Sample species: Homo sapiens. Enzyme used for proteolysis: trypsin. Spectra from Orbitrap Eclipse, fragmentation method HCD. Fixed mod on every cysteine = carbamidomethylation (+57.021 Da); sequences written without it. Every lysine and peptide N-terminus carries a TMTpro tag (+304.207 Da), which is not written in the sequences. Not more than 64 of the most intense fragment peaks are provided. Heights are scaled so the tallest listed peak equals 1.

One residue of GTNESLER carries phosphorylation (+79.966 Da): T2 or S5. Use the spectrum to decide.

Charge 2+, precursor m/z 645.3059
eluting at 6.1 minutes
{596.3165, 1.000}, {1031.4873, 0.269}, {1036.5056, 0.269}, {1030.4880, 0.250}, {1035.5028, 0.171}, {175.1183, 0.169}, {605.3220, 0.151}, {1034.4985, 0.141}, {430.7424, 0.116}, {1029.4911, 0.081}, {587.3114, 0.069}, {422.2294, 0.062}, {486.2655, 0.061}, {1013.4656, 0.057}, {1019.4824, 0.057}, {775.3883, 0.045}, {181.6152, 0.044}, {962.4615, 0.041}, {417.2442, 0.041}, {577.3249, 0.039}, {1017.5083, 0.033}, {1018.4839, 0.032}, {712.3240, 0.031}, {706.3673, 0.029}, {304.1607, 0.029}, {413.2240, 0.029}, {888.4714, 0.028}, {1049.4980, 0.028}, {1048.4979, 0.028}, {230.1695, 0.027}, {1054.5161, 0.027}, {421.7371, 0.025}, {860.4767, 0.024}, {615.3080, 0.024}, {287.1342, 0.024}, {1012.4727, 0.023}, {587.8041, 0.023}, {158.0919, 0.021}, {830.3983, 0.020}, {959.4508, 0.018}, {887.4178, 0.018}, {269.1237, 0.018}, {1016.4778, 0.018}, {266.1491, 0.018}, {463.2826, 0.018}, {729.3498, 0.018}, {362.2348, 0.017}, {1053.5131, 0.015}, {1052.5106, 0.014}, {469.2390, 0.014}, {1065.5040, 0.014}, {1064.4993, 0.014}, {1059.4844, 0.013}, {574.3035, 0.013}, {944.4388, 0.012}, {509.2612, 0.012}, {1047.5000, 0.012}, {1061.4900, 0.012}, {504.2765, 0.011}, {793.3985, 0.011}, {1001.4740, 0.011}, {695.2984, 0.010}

Localization to S5 is in line with b(2) at 463.2826, b(3) at 577.3249 and b(4) at 706.3673; localization to T2 is not. The residue carrying it is S5: GTNES(ph)LER.

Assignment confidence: 0.99
Explained peaks:
  175.1183 y(1)
  304.1607 y(2)
  417.2442 y(3)
  362.2348 b(1)
  463.2826 b(2)
  577.3249 b(3)
  706.3673 b(4)
  158.0919 y(1)-NH3
  287.1342 y(2)-NH3
  486.2655 y(4)-H3PO4
  615.3080 y(5)-H3PO4
  729.3498 y(6)-H3PO4
  830.3983 y(7)-H3PO4
  775.3883 b(5)-H3PO4
  888.4714 b(6)-H3PO4
  1017.5083 b(7)-H3PO4
  596.3165 precursor-H3PO4^2+